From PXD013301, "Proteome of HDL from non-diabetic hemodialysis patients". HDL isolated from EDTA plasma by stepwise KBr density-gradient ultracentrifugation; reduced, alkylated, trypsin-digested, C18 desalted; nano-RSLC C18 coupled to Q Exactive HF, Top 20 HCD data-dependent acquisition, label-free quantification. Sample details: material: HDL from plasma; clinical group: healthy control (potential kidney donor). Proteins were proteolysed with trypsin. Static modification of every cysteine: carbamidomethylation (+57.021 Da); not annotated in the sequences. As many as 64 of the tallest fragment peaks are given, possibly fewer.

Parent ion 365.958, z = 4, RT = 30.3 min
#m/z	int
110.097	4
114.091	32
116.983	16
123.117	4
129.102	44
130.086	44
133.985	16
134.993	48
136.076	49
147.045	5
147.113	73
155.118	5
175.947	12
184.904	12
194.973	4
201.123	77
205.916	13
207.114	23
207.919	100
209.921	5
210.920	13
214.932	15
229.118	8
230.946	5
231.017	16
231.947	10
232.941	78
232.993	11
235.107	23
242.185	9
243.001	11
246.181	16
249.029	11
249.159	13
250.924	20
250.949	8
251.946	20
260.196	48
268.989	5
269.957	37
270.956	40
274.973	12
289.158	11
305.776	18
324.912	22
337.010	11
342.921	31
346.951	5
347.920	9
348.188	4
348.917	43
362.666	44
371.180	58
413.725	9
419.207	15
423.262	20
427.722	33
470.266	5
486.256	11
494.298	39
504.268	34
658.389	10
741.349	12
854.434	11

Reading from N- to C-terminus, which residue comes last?
Lysine, written K.

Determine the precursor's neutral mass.
1459.803 Da, found by subtracting 1.00728 from the m/z and multiplying the difference by 4.

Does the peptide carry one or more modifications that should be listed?
Yes, this peptide has an acetaldehyde adduct on the N-terminus.

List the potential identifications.
(+26)-KGEREDLIAYLK (0.85)

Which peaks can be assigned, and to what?
129.102	y1-H2O
130.086	y1-NH3
136.076	imm Y
147.113	y1
155.118	b1
242.185	y2-H2O
260.196	y2
362.666	b6-NH3^2
371.180	b6^2
419.207	b7-NH3^2
423.262	y3
427.722	b7^2
494.298	y4
741.349	b6
854.434	b7

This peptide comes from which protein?
Cytochrome c (CYCS, P62894, Bos taurus), residues 89 to 100.

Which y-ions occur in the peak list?
y1, y2, y3 and y4.

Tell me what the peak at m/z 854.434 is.
The peak at m/z 854.434 is b7: the first 7 residues (KGEREDL), charge 1+.

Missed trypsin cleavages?
The count is 2, after K1 and R4.